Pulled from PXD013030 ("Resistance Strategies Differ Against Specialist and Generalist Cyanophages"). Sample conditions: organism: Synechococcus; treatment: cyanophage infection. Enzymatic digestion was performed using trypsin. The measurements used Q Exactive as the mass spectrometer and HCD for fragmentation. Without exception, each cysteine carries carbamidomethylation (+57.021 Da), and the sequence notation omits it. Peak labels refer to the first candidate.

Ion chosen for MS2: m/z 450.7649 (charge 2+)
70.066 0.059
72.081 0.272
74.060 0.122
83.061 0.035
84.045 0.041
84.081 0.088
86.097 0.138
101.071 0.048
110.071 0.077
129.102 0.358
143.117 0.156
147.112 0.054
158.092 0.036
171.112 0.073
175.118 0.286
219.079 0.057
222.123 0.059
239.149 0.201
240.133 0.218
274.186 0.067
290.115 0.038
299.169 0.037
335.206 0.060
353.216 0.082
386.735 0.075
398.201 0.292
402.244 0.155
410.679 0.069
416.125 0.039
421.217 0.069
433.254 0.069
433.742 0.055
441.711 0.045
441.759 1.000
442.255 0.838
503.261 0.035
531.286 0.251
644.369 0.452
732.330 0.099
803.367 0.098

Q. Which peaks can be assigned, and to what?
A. 84.045 [imm. E-18]; 84.081 [imm. K-17]; 86.097 [imm. L/I]; 101.071 [a2]; 158.092 [y1-17]; 175.118 [y1]; 239.149 [b3-18]; 240.133 [b3-17]; 353.216 [b4-17]; 386.735 [y6^2]; 402.244 [y3]; 441.759 [p-18^2]; 442.255 [p-17^2]; 531.286 [y4]; 644.369 [y5]

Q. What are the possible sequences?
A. GAKLELNR
Reliability: high, 99%
Other candidates: n/a

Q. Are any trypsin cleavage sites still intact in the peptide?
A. Yes; the enzyme missed 1, after K3.

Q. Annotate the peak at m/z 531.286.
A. It is y4 at m/z 531.286: the last 4 residues (ELNR), charge 1+.

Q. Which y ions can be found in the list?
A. y1, y3, y4, y5 and y6.

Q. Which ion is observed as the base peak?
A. Peak at m/z 441.759, assigned p-18^2: the whole peptide after loss of water.